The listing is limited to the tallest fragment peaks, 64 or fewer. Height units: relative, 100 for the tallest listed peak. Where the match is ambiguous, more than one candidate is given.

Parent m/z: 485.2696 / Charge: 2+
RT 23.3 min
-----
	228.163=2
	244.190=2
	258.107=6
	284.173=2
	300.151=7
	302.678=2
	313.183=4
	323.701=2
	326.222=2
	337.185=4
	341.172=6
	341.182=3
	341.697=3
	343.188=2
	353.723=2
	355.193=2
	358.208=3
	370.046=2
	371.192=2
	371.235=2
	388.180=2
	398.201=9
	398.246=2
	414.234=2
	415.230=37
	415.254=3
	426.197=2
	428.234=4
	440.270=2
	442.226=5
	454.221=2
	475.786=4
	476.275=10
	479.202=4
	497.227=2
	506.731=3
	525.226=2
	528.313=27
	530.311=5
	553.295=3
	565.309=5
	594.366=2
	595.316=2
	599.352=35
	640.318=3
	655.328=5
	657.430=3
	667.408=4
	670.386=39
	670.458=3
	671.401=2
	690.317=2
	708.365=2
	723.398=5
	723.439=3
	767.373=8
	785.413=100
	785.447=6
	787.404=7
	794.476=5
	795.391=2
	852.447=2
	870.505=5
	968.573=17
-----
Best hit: ALDAALGNPK
Reliability: confident, 99%
Could also be: none found
Modified residues: none | Chemical formula: C42H72N12O14 | Calculated mass: 968.5291 Da | Mass error: -4.6 ppm | Protein match: Phosphoglycerate kinase (pgk, B8H4J9) | Organism: Caulobacter vibrioides | Neutral mass: 968.525 Da | Residues whose order the peaks leave open: A1-L2, N8-K10
What each peak is: int(DAA) (258.107), b3 (300.151), y3-NH3 (341.182), y3 (358.208), b4 (371.192), y4-NH3 (398.201), a5 (414.234), y4 (415.230), b5 (442.226), y5 (528.313), y6 (599.352), y7 (670.386), b8-H2O (708.365), y8 (785.413)

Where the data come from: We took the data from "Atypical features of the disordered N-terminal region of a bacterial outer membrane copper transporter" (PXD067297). Organism(s): Caulobacter vibrioides NA1000. Experimental condition: strain: NA1000; medium: PYE. enzyme=trypsin. The measurements were made on timsTOF Pro.